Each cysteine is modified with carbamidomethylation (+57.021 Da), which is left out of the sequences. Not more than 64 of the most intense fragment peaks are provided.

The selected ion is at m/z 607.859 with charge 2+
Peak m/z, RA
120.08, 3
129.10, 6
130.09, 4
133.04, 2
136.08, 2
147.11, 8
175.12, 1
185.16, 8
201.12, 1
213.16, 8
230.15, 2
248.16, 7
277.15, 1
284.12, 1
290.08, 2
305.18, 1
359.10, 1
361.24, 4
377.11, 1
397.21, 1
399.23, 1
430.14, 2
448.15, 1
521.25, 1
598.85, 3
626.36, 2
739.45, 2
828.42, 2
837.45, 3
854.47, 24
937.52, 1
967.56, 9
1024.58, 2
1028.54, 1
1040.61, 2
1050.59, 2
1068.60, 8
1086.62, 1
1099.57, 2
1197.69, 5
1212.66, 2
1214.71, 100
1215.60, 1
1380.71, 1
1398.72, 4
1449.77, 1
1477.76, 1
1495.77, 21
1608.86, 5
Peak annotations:
147.11 y1 +K
248.16 y2 +T
361.24 y3 +L
399.23 b3 +RLE
626.36 b6 +IGG
739.45 b7 +L
854.47 b8 +D
967.56 b9 +L
1068.60 b10 +T
129.10 y1-H2O
130.09 y1-NH3
230.15 y2-H2O
837.45 b8-NH3
1050.59 b10-H2O
1040.61 a10
598.85 precursor-H2O^2
1214.71 precursor
Sequence: RLEIGGLDLTK (99%)
Chemical formula: C53H95N15O17; Monoisotopic mass: 1213.7030 Da; Stretches of unproven order: R1-E3, I4-G6

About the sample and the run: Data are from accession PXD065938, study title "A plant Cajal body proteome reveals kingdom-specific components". Derived from Nicotiana benthamiana. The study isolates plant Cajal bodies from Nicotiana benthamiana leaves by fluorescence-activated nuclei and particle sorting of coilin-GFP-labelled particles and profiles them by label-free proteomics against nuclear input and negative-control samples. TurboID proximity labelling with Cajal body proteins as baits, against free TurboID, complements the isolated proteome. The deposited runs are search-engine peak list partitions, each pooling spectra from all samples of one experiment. The sample: material: leaf nuclear fractions and isolated Cajal bodies; extract: fluorescence-activated sorted nuclei and particles, crosslink reversed; method: label-free, Orbitrap Exploris 480, top20 HCD; pooled peak list. Enzyme used for proteolysis: trypsin. Fragments with a clear isotope pattern were recalculated as singly charged ions.